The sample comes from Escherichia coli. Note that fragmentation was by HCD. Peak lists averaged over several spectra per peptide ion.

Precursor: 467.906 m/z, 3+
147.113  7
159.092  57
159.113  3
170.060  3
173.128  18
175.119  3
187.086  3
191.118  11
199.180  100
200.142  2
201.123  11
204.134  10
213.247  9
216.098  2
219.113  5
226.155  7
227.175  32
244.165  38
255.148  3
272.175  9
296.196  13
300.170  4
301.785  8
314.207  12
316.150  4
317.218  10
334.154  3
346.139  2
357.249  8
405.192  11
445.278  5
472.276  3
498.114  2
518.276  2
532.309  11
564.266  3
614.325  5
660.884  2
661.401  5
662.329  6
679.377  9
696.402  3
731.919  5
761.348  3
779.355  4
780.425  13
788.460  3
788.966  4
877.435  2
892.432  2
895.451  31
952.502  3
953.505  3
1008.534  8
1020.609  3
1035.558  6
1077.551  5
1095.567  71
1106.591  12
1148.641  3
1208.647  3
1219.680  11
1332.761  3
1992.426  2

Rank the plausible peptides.
LIS[Phospho]LDTFSQLGK [0.98]

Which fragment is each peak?
147.113 y1, 159.113 y3²⁺, 199.180 a2, 204.134 y2, 227.175 b2, 296.196 b3-H3PO4, 317.218 y3, 445.278 y4, 532.309 y5, 679.377 y6, 780.425 y7, 877.435 y8-H2O, 895.451 y8, 1008.534 y9, 1077.551 y10-H3PO4

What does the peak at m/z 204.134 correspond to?
For m/z 204.134, the assignment is y2: the last 2 residues (GK), charge 1+.

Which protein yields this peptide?
Miniconductance mechanosensitive channel MscM (mscM, P39285), residues 453 to 464.

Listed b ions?
b2.

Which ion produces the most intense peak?
The peak at m/z 199.180 is the ion a2, which here means the first 2 residues (LI), charge 1+, minus CO.